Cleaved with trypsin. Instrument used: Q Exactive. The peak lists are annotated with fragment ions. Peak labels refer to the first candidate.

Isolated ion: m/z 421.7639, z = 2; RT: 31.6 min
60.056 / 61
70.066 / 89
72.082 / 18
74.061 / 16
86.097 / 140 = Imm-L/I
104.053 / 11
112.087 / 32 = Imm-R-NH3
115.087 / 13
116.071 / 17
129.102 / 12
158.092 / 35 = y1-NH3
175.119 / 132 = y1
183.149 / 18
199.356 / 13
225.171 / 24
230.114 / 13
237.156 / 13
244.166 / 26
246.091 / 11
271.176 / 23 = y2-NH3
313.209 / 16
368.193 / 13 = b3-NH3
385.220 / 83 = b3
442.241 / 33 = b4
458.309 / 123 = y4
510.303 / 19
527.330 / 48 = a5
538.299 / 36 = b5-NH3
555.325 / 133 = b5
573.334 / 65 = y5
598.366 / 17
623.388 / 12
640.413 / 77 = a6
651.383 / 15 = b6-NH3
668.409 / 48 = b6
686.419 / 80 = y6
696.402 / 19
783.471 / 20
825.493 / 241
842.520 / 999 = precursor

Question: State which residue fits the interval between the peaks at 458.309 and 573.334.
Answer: Gap 115.025: aspartate (D), residue mass 115.027.

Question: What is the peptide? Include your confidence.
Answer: RIDGLLR, firm, 99%

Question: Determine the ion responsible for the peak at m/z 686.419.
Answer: The peak at m/z 686.419 is the ion y6, which here means the last 6 residues (IDGLLR), charge 1+.

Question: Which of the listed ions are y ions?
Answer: y1, y4, y5 and y6.

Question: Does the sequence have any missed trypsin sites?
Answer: 1, namely after R1.